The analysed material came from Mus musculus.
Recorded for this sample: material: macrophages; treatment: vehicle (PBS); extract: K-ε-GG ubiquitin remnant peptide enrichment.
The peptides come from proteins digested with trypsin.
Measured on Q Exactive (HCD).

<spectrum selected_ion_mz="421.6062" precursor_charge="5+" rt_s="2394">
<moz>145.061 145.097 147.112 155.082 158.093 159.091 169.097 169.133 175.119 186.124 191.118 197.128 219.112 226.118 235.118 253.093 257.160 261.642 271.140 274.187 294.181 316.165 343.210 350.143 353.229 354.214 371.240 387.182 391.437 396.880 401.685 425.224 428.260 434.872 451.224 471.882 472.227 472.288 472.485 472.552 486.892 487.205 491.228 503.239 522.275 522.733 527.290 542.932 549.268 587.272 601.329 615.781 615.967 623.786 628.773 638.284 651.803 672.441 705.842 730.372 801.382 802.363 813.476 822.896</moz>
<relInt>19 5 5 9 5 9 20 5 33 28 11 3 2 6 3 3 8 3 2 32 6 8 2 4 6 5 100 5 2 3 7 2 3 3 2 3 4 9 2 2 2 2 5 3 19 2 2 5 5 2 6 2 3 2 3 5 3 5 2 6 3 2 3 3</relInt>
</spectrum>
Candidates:
#1 SGPAFPHDHWK[GG]EETPVR, 99%
PTMs: a diglycine remnant of ubiquitin on K11; Theoretical neutral mass: 2102.9922 Da; Mass error: +1.1 ppm; Matched intensity: 72%; Backbone bonds with an ion: 9 of 16; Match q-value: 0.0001; Precursor neutral mass: 2102.995 Da
Peak annotations:
b2	145.06
internal GP	155.08
y1-17	158.09
immonium W	159.09
internal PA	169.10
internal PV-28	169.13
y1	175.12
y3^2	186.12
internal AF-28	191.12
internal PV	197.13
internal AF	219.11
internal GPA	226.12
internal PH	235.12
internal HD	253.09
y2-17	257.16
y2	274.19
internal PAF	316.17
internal PHD	350.14
y3-18	353.23
y3-17	354.21
y3	371.24
y4	472.29
internal PHDH	487.21
y5	601.33
y10^2	705.84
y6	730.37
y12^2	822.90